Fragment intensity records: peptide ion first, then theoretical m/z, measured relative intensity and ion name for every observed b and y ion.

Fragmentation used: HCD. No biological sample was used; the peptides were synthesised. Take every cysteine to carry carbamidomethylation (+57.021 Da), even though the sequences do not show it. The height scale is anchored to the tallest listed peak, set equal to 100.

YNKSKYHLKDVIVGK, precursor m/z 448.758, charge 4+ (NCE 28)
136.074/100 Y immonium
147.113/35 y1
152.105/3 y3^2+
204.134/86 y2
208.647/5 y4^2+
258.181/2 y5^2+
278.114/8 b2
303.203/69 y3
311.171/1 b5^2+
336.878/2 y9^3+
388.217/5 b9^3+
391.233/3 y10^3+
392.703/2 b6^2+
406.208/2 b3
416.287/22 y4
426.559/11 b10^3+
433.931/3 y11^3+
436.284/5 y8^2+
459.582/18 b11^3+
461.233/6 b7^2+
462.942/8 y12^3+
497.277/10 b12^3+
504.814/8 y9^2+
505.640/23 y13^3+
515.355/6 y5
517.775/5 b8^2+
543.654/44 y14^3+
549.307/10 b14^3+
581.822/5 b9^2+
586.345/8 y10^2+
621.336/3 b5
639.336/16 b10^2+
650.393/5 y11^2+
688.870/31 b11^2+
693.909/11 y12^2+
745.412/9 b12^2+
758.477/5 y7

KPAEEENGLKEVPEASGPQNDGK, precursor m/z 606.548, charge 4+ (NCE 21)
204.134/7 y2
329.661/46 y6^2+
358.172/52 y7^2+
401.688/51 y8^2+
428.196/7 b8^2+
433.204/6 y4
437.207/19 y9^2+
474.581/7 b13^3+
517.595/12 b14^3+
541.274/17 b15^3+
550.254/5 y11^2+
555.277/6 b5
561.263/5 y5
570.284/14 b16^3+
589.292/4 b17^3+
613.307/3 b11^2+
658.315/59 y6
662.841/55 b12^2+
715.337/37 y7
775.888/100 b14^2+
802.369/34 y8
811.407/69 b15^2+
854.923/26 b16^2+
873.406/9 y9
883.434/24 b17^2+

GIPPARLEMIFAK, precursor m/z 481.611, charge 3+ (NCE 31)
147.113/21 y1
171.113/8 b2
218.150/15 y2
365.218/13 y3
478.302/2 y4
539.807/5 y9^2+
588.334/100 y10^2+
609.343/2 y5
636.860/79 y11^2+
1175.661/5 y10

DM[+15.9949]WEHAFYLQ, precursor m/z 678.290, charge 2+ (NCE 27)
147.076/100 y1
260.160/42 y2
263.070/7 b2
393.647/1 b6^2+
423.224/6 y3
449.149/1 b3
467.182/4 b7^2+
547.259/1 y8^2+
548.713/9 b8^2+
570.292/1 y4
578.192/1 b4
605.255/2 b9^2+
641.329/1 y5
715.250/7 b5
778.388/1 y6
786.288/18 b6
907.431/1 y7
933.356/41 b7
1093.510/5 y8
1096.419/70 b8
1209.503/42 b9

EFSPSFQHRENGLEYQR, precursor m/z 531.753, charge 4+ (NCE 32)
175.119/16 y1
233.624/3 y3^2+
277.118/3 b2
303.178/13 y2
461.203/3 b4
466.241/48 y3
477.236/1 y11^3+
526.259/8 y12^3+
555.269/25 y13^3+
582.791/11 y9^2+
587.620/100 y14^3+
595.283/46 y4
616.631/59 y15^3+
623.286/1 b10^2+
651.321/32 y10^2+
708.367/3 y5
715.350/24 y11^2+
765.389/4 y6
788.884/31 y12^2+
832.400/50 y13^2+
880.927/7 y14^2+
1008.474/1 y8

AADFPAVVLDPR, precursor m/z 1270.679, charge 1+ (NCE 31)
175.119/5 y1
272.172/100 y2
405.177/1 b4
573.267/1 b6
672.335/1 b7
771.404/1 b8
866.509/1 y8
999.515/1 b10
1013.578/9 y9

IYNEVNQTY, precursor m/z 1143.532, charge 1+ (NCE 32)
182.081/14 y1
277.155/52 b2
283.129/7 y2
391.198/90 b3
520.240/100 b4
525.230/5 y4
619.309/22 b5
733.352/11 b6
861.410/7 b7
962.458/1 b8